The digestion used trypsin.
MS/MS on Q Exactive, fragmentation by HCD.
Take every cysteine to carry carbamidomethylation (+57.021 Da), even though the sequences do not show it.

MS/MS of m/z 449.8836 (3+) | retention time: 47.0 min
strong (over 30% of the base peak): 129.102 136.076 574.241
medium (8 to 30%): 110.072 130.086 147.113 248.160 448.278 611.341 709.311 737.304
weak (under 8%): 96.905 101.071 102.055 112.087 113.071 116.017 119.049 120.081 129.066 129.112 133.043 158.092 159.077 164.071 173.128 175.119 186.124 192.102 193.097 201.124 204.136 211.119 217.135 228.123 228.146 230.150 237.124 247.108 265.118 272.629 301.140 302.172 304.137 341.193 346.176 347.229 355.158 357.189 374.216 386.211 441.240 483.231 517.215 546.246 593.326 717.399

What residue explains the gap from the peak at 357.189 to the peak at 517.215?
With a residue mass of 160.031, cysteine (C) with carbamidomethylation matches the gap of 160.026.

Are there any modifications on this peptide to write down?
The answer is no.

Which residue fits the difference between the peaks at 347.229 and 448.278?
The gap amounts to 101.049; the matching residue is threonine (T) at residue mass 101.048.

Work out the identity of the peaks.
147.113	y1
248.160	y2
347.229	y3
448.278	y4
611.341	y5
228.146	b2
357.189	b3
517.215	b4
574.241	b5
737.304	b6
129.102	y1-18
130.086	y1-17
230.150	y2-18
593.326	y5-18
211.119	b2-17
546.246	a5
709.311	a6
173.128	int TV-28
201.124	int TV
237.124	int YT-28
247.108	int YT-18
265.118	int YT
302.172	int TVT
102.055	immonium E
112.087	immonium R-17
129.112	immonium R
133.043	immonium C(cam)
136.076	immonium Y

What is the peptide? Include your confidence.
{"ARECGYYTVTK": "99%"}

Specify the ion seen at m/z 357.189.
The annotation at m/z 357.189 is b3, which stands for the first 3 residues (ARE), charge 1+.

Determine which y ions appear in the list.
y1, y2, y3, y4 and y5.

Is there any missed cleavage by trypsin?
Yes, 1; the enzyme did not cut after R2.